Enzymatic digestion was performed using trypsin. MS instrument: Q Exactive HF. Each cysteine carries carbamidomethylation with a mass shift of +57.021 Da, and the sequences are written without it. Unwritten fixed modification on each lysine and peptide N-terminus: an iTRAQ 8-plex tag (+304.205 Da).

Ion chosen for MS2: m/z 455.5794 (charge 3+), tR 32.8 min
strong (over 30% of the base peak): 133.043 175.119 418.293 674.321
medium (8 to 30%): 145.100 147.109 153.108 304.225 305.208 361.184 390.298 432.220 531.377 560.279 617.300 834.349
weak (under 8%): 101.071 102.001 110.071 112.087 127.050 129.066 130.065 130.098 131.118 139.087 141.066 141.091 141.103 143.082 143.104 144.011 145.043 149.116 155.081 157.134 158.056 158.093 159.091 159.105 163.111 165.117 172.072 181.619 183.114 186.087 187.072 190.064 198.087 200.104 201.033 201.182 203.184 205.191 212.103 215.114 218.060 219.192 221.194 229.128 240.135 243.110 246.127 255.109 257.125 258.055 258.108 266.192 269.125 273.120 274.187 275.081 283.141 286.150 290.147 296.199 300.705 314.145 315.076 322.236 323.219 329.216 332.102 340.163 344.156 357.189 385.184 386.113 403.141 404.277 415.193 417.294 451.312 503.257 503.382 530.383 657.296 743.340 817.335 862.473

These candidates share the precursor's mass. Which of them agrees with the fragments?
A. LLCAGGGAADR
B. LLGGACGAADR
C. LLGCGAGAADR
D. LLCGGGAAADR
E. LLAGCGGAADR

Select D (LLCGGGAAADR).

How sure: high
Labelled peaks: 101.07 int(GA-CO) | 112.09 imm. R-NH3 | 129.07 int(GA) | 133.04 imm. C(cam) | 143.08 int(AA) | 158.09 y1-NH3 | 172.07 int(GGG) | 175.12 y1 | 186.09 int(GGA) | 187.07 int(AD) | 190.06 int(CG-CO) | 200.10 int(GAA) | 218.06 int(CG) | 243.11 int(GGGA) | 257.13 int(GGAA) | 258.11 int(AAD) | 273.12 y2-NH3 | 275.08 int(CGG) | 290.15 y2 | 332.10 int(CGGG) | 344.16 y3-NH3 | 361.18 y3 | 390.30 a1 | 415.19 y4-NH3 | 418.29 b1 | 432.22 y4 | 503.26 y5 | 503.38 a2 | 531.38 b2 | 560.28 y6 | 617.30 y7 | 657.30 y8-NH3 | 674.32 y8 | 834.35 y9 | 862.47 b6